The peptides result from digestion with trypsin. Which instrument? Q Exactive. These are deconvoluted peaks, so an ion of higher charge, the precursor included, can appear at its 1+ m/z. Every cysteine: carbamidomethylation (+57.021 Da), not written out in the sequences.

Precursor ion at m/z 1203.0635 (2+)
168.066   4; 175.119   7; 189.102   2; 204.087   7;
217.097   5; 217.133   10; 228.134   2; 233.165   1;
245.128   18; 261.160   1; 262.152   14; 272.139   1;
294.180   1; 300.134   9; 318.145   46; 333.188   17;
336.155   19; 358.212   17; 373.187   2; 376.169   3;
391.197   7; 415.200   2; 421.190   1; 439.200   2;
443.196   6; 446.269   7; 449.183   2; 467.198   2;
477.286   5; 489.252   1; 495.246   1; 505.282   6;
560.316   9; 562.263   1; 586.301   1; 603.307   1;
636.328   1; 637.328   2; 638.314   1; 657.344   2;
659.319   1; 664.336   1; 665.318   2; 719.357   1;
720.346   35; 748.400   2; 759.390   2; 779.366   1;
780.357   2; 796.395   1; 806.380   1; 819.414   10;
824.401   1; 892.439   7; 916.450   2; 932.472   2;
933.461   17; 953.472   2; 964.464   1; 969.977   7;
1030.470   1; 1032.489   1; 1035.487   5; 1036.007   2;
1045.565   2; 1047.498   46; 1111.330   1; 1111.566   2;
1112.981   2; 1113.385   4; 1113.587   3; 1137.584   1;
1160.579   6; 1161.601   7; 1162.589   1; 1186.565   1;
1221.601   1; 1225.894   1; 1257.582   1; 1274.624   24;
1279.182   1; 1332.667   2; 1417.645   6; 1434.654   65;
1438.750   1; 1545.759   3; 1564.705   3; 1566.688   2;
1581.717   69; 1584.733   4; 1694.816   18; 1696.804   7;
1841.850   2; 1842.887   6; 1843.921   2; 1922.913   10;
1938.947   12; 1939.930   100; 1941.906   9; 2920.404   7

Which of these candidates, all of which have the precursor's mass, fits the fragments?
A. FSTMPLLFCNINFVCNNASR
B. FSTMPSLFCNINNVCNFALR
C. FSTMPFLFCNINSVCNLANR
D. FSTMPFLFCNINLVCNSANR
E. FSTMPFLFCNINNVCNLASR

Answer: E (FSTMPFLFCNINNVCNLASR). Totals of matched b and y ions: 9 for A, 7 for B, 15 for C, 15 for D and 20 for E.

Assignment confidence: 99%
Assigned peaks: 175.119: y1; 217.097: b2-H2O; 228.134: int. NI; 233.165: int. FL-CO; 245.128: y2-NH3; 261.160: int. FL; 262.152: y2; 318.145: b3-H2O; 333.188: y3; 336.155: b3; 358.212: int. PFL; 376.169: int. MPF; 421.190: int. LFC; 439.200: a4; 446.269: y4; 449.183: b4-H2O; 467.198: b4; 489.252: int. MPFL; 505.282: int. PFLF; 560.316: y5; 720.346: y6; 806.380: b7-H2O; 819.414: y7; 824.401: b7; 933.461: y8; 953.472: b8-H2O; 969.977: y16^2; 1030.470: y9-NH3; 1035.487: y17^2; 1047.498: y9; 1160.579: y10; 1257.582: y11-NH3; 1274.624: y11; 1417.645: y12-NH3; 1434.654: y12; 1564.705: y13-NH3; 1581.717: y13; 1694.816: y14; 1938.947: y16